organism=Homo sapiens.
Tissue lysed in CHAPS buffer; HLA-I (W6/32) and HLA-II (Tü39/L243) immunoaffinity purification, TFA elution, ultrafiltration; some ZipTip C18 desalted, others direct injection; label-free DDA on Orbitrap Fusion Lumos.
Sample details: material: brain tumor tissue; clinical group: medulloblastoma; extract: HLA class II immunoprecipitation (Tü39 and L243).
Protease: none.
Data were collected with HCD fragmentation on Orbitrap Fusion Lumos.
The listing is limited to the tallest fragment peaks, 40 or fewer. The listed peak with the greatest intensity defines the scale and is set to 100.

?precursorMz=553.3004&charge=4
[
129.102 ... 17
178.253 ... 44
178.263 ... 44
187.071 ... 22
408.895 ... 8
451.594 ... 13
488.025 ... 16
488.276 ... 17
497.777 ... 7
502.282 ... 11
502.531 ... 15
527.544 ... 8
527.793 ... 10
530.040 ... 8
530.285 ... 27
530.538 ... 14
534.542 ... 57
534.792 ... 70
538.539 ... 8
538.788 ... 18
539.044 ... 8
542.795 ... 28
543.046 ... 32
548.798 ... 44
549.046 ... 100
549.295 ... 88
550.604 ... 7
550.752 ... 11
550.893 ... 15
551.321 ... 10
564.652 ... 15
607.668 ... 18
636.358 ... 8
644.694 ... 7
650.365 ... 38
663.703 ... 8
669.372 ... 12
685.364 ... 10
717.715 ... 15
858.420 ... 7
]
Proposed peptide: RPPRERRFEKPLEEKGEG
Est. probability: 0.90
Molecular formula: C95H156N32O29
Calculated monoisotopic mass: 2209.1716 Da
Share of listed intensity explained: 42%
Protein: SERPINE1 mRNA-binding protein 1 (SERBP1, Q8NC51)
Residues: 131-148
Residues whose order the peaks leave open: P2-E5, R6-E9, P11-E13, E17-G18
Peak identities: 858.420 = y8+, 685.364 = y17+++, 636.358 = b5+, 408.895 = b9+++, 451.594 = b10+++, 564.652 = b13+++, 607.668 = b14+++, 650.365 = b15+++, 669.372 = b16+++, 187.071 = y2-H2O+, 548.798 = precursor-H2O++++, 549.046 = precursor-NH3++++, 549.295 = precursor-NH3++++ isotope